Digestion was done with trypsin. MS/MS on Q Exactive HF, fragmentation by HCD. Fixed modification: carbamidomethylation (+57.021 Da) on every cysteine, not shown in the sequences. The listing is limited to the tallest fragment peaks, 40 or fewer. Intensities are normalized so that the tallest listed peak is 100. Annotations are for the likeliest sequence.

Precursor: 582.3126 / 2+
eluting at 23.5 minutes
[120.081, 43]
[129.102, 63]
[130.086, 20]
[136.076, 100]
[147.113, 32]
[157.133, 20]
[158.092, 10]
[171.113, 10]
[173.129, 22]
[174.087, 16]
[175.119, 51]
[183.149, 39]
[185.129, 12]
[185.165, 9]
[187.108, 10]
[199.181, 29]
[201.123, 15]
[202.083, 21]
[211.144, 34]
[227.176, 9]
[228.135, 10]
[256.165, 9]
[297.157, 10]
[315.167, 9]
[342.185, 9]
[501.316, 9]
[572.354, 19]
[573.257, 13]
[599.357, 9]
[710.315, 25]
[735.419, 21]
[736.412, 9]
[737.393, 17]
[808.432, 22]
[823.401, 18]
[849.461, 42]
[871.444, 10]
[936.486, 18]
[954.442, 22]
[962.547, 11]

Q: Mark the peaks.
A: 136.076 -> immonium Y, 158.092 -> y1-NH3, 174.087 -> a2, 175.119 -> y1, 202.083 -> b2, 297.157 -> b3-H2O, 315.167 -> b3, 501.316 -> y4, 572.354 -> y5, 735.419 -> y6, 849.461 -> y7, 962.547 -> y8

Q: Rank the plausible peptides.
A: NSINYALVNR - 0.99

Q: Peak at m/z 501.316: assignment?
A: The signal at m/z 501.316 corresponds to y4, namely the last 4 residues (LVNR), charge 1+.

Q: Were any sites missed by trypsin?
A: Missed cleavages: none.

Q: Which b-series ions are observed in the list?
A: b2 and b3.